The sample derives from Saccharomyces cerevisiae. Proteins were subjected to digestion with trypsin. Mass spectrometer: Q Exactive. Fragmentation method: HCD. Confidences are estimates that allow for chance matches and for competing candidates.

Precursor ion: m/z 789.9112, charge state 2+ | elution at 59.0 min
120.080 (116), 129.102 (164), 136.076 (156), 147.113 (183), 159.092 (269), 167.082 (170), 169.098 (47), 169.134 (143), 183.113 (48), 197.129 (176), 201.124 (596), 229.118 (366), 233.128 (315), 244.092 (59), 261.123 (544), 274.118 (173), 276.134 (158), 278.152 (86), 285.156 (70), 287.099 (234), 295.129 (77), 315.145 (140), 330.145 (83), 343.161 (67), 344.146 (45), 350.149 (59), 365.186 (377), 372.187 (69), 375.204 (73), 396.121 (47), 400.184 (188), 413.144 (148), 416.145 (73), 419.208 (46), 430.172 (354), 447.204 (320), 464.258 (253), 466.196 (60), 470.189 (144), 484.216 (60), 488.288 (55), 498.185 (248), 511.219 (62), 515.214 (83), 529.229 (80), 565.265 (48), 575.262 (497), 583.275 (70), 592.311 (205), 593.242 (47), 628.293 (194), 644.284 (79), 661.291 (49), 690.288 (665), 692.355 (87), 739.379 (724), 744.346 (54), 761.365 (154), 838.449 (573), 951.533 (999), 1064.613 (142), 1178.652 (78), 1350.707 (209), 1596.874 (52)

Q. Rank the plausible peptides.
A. VEDGNILVFQVSMK
Match probability: 99%
Next best: none in contention

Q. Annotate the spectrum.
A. 147.113 = y1, 278.152 = y2, 365.186 = y3, 464.258 = y4, 592.311 = y5, 739.379 = y6, 838.449 = y7, 951.533 = y8, 1064.613 = y9, 1178.652 = y10, 1350.707 = y12, 229.118 = b2, 344.146 = b3, 515.214 = b5, 628.293 = b6, 129.102 = y1-18, 261.123 = y2-17, 498.185 = b5-17, 201.124 = a2, 276.134 = int FQ, 285.156 = int GNI, 287.099 = int DGN, 375.204 = int VFQ, 400.184 = int DGNI, 488.288 = int LVFQ, 120.080 = F immonium

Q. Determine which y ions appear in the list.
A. y1, y2, y3, y4, y5, y6, y7, y8, y9, y10 and y12.

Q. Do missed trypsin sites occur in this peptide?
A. No, none.